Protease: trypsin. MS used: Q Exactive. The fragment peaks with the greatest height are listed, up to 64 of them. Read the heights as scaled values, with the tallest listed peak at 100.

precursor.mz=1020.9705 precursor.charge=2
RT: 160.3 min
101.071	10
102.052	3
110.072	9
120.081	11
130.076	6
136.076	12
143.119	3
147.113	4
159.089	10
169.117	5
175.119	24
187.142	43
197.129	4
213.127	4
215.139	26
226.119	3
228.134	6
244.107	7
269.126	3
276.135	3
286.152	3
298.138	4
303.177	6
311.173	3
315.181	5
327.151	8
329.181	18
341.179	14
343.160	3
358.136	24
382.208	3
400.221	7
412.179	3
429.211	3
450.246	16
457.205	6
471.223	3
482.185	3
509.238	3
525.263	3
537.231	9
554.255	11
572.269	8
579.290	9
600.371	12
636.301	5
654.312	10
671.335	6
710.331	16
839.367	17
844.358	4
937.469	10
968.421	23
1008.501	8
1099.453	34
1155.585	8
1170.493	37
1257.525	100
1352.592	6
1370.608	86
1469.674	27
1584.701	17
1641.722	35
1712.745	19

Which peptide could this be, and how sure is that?
TLNAGDVLSAMEEMEFQR, probability 0.99

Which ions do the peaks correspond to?
y(10)	1257.525
y(11)	1370.608
a(2)	187.142
y(9)	1170.493
y(14)	1641.722
y(8)	1099.453
y(12)	1469.674
b(2)	215.139
NAGD internal	358.136
y(1)	175.119
y(7)	968.421
y(15)	1712.745
b(3)	329.181
y(13)	1584.701
y(6)	839.367
y(3)	450.246
y(5)	710.331
Imm-F	120.081
b(6)-H2O	554.255
b(7)-NH3	654.312
Imm-Q	101.071
y(4)	579.290
b(6)	572.269
b(4)	400.221
y(2)	303.177
LN internal	228.134
b(7)	671.335
y(11)-H2O	1352.592
b(2)-H2O	197.129
b(3)-H2O	311.173
AGDV internal	343.160
b(4)-H2O	382.208
y(2)-NH3	286.152
FQ internal	276.135

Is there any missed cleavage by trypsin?
No missed sites.

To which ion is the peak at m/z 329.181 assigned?
The ion observed at m/z 329.181 is b(3). It represents the first 3 residues (TLN), charge 1+.

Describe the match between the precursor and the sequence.
Calc. m/z 1020.9719, error -1.4 ppm.